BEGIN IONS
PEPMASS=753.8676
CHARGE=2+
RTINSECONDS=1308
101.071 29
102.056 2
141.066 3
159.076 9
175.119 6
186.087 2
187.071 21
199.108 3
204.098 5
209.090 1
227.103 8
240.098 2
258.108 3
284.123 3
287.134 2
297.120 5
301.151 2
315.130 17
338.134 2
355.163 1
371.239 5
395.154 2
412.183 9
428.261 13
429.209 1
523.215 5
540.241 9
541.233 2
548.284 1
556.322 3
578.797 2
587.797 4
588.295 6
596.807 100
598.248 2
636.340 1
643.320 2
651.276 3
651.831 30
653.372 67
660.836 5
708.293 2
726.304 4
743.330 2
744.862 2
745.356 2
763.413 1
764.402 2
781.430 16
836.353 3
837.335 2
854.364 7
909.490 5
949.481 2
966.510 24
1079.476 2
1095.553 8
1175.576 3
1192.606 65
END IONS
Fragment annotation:
m/z 175.12: y1
m/z 371.24: y3
m/z 428.26: y4
m/z 556.32: y5
m/z 653.37: y6
m/z 781.43: y7
m/z 909.49: y8
m/z 966.51: y9
m/z 1095.55: y10
m/z 548.28: y10(2+)
m/z 1192.61: y11
m/z 596.81: y11(2+)
m/z 660.84: y12(2+)
m/z 187.07: b2
m/z 315.13: b3
m/z 412.18: b4
m/z 598.25: b6
m/z 726.30: b7
m/z 854.36: b8
m/z 1079.48: b10
m/z 636.34: y6-17
m/z 764.40: y7-17
m/z 949.48: y9-17
m/z 1175.58: y11-17
m/z 587.80: y11-18(2+)
m/z 588.30: y11-17(2+)
m/z 651.83: y12-18(2+)
m/z 297.12: b3-18
m/z 395.15: b4-17
m/z 523.22: b5-18
m/z 708.29: b7-18
m/z 836.35: b8-18
m/z 837.34: b8-17
m/z 159.08: a2
m/z 287.13: a3
m/z 744.86: prec-18(2+)
m/z 745.36: prec-17(2+)
m/z 186.09: internal GQ
m/z 199.11: internal PE-28
m/z 209.09: internal PE-18
m/z 227.10: internal PE
m/z 240.10: internal EQ-18
m/z 258.11: internal EQ
m/z 284.12: internal PEG
m/z 355.16: internal EQP
m/z 540.24: internal PEGQQ
m/z 101.07: imm Q
m/z 102.06: imm E
Top candidate: GEQPEGQQPQGPVR - secure
Modified residues: none
Elemental formula: C62H99N21O23
Theoretical neutral mass: 1505.7223 Da
Precursor mass error: -1.1 ppm
Intensity explained: 95%
Bond coverage: 11 of 13
Source protein: Rhoptry protein ROP1 (BN1205_093730, B6KA38)
Organism: Toxoplasma gondii
Precursor neutral mass: 1505.721 Da

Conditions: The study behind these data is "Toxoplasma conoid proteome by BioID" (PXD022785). Sample organism: Toxoplasma gondii RH. Sample details: strain: RH Δku80 TATi; material: tachyzoites; treatment: biotin; dose: 150 µM; time: 24 h; medium: ED1 medium in human foreskin fibroblasts; extract: streptavidin pulldown. Cleaved with trypsin. MS instrument: Q Exactive.